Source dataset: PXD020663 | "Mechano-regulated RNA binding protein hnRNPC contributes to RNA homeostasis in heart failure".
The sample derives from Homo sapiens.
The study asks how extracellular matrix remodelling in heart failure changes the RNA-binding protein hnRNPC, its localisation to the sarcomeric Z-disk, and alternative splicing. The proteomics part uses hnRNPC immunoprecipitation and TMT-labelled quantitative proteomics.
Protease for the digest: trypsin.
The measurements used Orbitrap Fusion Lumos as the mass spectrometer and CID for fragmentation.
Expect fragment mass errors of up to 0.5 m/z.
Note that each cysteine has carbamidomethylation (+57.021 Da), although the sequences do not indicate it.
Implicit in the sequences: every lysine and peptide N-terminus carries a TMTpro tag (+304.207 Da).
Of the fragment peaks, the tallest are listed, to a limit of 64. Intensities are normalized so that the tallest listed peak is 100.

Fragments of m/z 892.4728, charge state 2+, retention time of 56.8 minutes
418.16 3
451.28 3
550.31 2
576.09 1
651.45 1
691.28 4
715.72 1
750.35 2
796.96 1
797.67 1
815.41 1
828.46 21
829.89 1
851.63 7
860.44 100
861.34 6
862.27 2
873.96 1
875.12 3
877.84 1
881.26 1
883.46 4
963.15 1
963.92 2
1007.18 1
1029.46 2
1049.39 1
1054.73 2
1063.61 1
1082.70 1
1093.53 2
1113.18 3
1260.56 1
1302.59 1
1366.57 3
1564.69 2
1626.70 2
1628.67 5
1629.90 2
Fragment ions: 418.16 -> b1, 691.28 -> b4, 883.46 -> precursor-H2O^2, 1093.53 -> y10, 1366.57 -> y13
Likeliest peptide: ISADAM[Oxidation]M[Oxidation]QALLGAR (90%)
Monoisotopic mass: 1782.9293 Da; Bonds covered: 2 of 13; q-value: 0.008; Source protein: Troponin I, cardiac muscle (TNNI3, P19429); Protein positions: 149-162; Species: Homo sapiens; Residues the ladder does not order: S2-D4, A5-R14